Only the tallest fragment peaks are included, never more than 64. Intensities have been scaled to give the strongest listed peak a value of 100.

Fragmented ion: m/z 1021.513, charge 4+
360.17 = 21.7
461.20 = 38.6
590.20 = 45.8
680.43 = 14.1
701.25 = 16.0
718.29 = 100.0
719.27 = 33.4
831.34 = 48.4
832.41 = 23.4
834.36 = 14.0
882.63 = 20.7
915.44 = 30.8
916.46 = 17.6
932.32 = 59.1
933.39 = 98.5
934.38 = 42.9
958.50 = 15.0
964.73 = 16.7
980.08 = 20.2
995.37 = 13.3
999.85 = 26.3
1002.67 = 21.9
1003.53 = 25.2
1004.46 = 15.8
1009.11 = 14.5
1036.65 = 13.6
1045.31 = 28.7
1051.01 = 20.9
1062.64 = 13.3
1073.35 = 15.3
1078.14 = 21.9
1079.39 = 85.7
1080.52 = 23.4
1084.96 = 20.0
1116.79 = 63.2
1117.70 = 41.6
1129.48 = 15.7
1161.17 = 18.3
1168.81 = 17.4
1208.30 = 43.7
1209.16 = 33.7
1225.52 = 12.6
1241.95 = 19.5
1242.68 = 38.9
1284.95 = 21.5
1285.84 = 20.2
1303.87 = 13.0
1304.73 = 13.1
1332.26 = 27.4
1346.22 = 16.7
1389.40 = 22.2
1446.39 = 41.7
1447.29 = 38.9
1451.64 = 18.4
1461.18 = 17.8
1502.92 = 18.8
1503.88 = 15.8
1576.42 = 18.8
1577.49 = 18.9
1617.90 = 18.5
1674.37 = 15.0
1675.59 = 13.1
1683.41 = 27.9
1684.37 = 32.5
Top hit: LATEFSGQVPVLNAGDGSNQHPTQTLLDLFTIQETQGR
Certainty: 0.85
Modifications: none | Calculated monoisotopic mass: 4082.0345 Da | Share of listed intensity explained: 53% | Backbone bonds with an ion: 13 of 37
Marked peaks:
360.17 = 21.7 <y3>
461.20 = 38.6 <y4>
590.20 = 45.8 <y5>
680.43 = 14.1 <?>
701.25 = 16.0 <y6-NH3>
718.29 = 100.0 <y6>
719.27 = 33.4 <y6 iso1>
831.34 = 48.4 <y7>
832.41 = 23.4 <y7 iso1>
834.36 = 14.0 <b8>
882.63 = 20.7 <?>
915.44 = 30.8 <b9-H2O or y8-NH3>
916.46 = 17.6 <?>
932.32 = 59.1 <y8>
933.39 = 98.5 <b9>
934.38 = 42.9 <b9 iso1>
958.50 = 15.0 <?>
964.73 = 16.7 <?>
980.08 = 20.2 <?>
995.37 = 13.3 <?>
999.85 = 26.3 <?>
1002.67 = 21.9 <?>
1003.53 = 25.2 <?>
1004.46 = 15.8 <?>
1009.11 = 14.5 <?>
1036.65 = 13.6 <?>
1045.31 = 28.7 <?>
1051.01 = 20.9 <y29+++>
1062.64 = 13.3 <?>
1073.35 = 15.3 <?>
1078.14 = 21.9 <?>
1079.39 = 85.7 <y9>
1080.52 = 23.4 <y9 iso1>
1084.96 = 20.0 <?>
1116.79 = 63.2 <?>
1117.70 = 41.6 <?>
1129.48 = 15.7 <b11>
1161.17 = 18.3 <b23++>
1168.81 = 17.4 <?>
1208.30 = 43.7 <?>
1209.16 = 33.7 <?>
1225.52 = 12.6 <b24++ or b12-NH3>
1241.95 = 19.5 <?>
1242.68 = 38.9 <y22++ or b12>
1284.95 = 21.5 <?>
1285.84 = 20.2 <?>
1303.87 = 13.0 <?>
1304.73 = 13.1 <?>
1332.26 = 27.4 <b26++>
1346.22 = 16.7 <?>
1389.40 = 22.2 <?>
1446.39 = 41.7 <b28++>
1447.29 = 38.9 <?>
1451.64 = 18.4 <?>
1461.18 = 17.8 <?>
1502.92 = 18.8 <b29++>
1503.88 = 15.8 <?>
1576.42 = 18.8 <b30++>
1577.49 = 18.9 <?>
1617.90 = 18.5 <?>
1674.37 = 15.0 <b32-H2O++>
1675.59 = 13.1 <?>
1683.41 = 27.9 <b32++>
1684.37 = 32.5 <?>

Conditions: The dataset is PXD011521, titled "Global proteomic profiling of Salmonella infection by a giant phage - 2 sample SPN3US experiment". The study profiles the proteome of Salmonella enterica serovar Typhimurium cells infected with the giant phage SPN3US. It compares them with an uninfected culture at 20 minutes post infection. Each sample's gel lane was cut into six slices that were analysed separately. The protease here was trypsin. For these measurements the instrument was LTQ Orbitrap Velos. MS2 resolution: low (0.5 m/z tolerance).